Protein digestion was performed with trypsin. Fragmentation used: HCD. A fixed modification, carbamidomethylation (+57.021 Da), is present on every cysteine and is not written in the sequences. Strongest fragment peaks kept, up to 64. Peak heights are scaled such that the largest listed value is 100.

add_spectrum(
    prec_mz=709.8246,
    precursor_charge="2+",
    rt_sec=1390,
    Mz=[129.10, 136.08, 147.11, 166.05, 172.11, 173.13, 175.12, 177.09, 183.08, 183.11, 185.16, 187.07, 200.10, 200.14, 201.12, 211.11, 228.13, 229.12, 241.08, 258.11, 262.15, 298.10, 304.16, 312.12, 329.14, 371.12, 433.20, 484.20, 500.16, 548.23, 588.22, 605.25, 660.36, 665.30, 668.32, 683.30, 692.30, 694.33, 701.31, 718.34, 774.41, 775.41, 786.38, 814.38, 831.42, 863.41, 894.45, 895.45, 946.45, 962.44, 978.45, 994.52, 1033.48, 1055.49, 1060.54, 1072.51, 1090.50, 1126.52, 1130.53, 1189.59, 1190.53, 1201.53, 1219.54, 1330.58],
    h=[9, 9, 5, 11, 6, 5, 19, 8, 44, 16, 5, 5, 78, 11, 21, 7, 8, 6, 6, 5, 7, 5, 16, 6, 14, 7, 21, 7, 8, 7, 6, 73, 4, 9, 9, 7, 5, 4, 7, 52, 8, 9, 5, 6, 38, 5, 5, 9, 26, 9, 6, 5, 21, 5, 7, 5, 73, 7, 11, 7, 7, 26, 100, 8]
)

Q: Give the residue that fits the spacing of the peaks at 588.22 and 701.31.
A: The difference is 113.09, which corresponds to leucine or isoleucine (L/I), residue mass 113.08.

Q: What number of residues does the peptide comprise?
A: Number of residues: 13.

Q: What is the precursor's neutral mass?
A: Take the m/z, subtract 1.00728, multiply what remains by 2, and you get 1417.635 Da.

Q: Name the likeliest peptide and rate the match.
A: AQEGSDLLGDEER (confidence 0.99)

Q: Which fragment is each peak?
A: a2 172.11, y1 175.12, b2-NH3 183.08, int(EG) 187.07, b2 200.10, int(DL-CO) 201.12, int(DL) 229.12, int(QE) 258.11, y2 304.16, b3-NH3 312.12, b3 329.14, y3 433.20, y4 548.23, b6 588.22, y5 605.25, y12-H2O(2+) 665.30, b7-H2O 683.30, b7 701.31, y6 718.34, y7 831.42, y8 946.45, y9 1033.48, y10 1090.50, y11-H2O 1201.53, y11 1219.54, y12-NH3 1330.58